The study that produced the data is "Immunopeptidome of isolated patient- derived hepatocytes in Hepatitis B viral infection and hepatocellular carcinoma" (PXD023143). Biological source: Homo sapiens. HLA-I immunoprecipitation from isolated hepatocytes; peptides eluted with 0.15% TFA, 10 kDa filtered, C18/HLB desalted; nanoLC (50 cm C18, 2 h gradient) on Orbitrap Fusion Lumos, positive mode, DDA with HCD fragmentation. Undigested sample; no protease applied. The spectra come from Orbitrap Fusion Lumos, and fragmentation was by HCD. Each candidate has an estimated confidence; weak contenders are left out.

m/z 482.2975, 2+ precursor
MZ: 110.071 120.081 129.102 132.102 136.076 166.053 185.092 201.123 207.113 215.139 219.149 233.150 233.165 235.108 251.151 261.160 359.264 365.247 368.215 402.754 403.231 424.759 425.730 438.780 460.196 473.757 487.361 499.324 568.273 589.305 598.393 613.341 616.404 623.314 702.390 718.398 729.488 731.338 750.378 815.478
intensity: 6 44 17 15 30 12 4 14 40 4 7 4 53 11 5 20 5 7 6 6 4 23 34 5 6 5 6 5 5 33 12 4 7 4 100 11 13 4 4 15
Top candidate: SFLEKKVL
Match confidence: 99%
Mods: none | Calculated mass: 962.5801 Da | Backbone bonds with an ion: 6 of 7 | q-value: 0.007 | Species: Homo sapiens
Marked peaks: 120.081 (immonium F), 132.102 (y(1)), 207.113 (a(2)), 235.108 (b(2)), 359.264 (y(3)), 365.247 (y(6)++), 438.780 (y(7)++), 487.361 (y(4)), 499.324 (internal LEKK), 598.393 (y(5)-H2O), 616.404 (y(5)), 729.488 (y(6))